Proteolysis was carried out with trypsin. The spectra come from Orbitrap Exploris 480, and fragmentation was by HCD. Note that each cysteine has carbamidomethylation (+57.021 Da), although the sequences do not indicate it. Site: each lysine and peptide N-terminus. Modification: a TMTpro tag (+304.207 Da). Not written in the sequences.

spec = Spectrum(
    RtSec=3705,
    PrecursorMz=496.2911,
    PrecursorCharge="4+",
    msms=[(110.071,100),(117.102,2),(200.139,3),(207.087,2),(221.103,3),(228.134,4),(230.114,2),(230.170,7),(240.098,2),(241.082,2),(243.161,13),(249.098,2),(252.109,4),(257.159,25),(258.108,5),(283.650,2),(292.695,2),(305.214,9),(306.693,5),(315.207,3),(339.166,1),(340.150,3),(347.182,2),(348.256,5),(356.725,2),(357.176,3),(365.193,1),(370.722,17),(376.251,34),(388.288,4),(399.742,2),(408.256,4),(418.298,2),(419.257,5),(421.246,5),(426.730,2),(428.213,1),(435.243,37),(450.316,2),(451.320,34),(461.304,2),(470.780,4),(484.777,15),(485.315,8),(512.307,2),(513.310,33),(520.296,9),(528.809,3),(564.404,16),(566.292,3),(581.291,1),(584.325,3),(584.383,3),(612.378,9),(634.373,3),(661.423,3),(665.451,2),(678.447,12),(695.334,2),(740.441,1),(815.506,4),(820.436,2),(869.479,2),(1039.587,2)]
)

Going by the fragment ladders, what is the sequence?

The 4+ precursor ion, m/z 496.2911, has neutral mass 1981.135 Da.

y series read C-terminus first; origin at water plus a proton (19.018):
y1 451.320: +432.302 = K(+304.21)
y2 564.404: +113.084 = L/I
y3 678.447: +114.043 = N
y4 815.506: +137.059 = H
Intact peptide (MH+) less the final y ion: 1166.64 = an unread stretch

b fragments, read from the N-terminus, starting with one proton (1.007):
b1 376.251: +375.244 = A with the terminal +304.21
b2 513.310: +137.059 = H
b3 612.378: +99.068 = V
b4 740.441: +128.063 = Q
b5 869.479: +129.038 = E
b7 1039.587: +170.108 = a gap that fits A + V, or G + L/I (order open)

Joining the ladders at b 1039.587 and y 815.506: 128.06 = Q

So far the sequence reads AHVQE<170.108>QHNLK, with masses in place of the unread parts. Read L as L or I.

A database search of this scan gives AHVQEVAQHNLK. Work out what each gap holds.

- VA: calculated 170.106, observed 170.108
Whole peptide: calculated 1981.135 Da, measured 1981.135.

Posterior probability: 99%
Peak identities: 451.320 (y(1)); 564.404 (y(2)); 678.447 (y(3)); 815.506 (y(4)); 408.256 (y(4)^2); 376.251 (b(1)); 513.310 (b(2)); 257.159 (b(2)^2); 612.378 (b(3)); 306.693 (b(3)^2); 740.441 (b(4)); 370.722 (b(4)^2); 869.479 (b(5)); 435.243 (b(5)^2); 484.777 (b(6)^2); 1039.587 (b(7)); 520.296 (b(7)^2); 584.325 (b(8)^2); 661.423 (y(3)-17); 399.742 (y(4)-17^2); 426.730 (b(5)-17^2); 348.256 (a(1)); 485.315 (a(2)); 584.383 (a(3)); 200.139 (int(VQ-28)); 228.134 (int(VQ)); 230.114 (int(QE-28)); 240.098 (int(QE-18)); 252.109 (int(HN)); 258.108 (int(QE)); 339.166 (int(VQE-18)); 357.176 (int(VQE)); 365.193 (int(HVQ)); 428.213 (int(QEVA)); 110.071 (imm(H)); 305.214 (cleaved tag)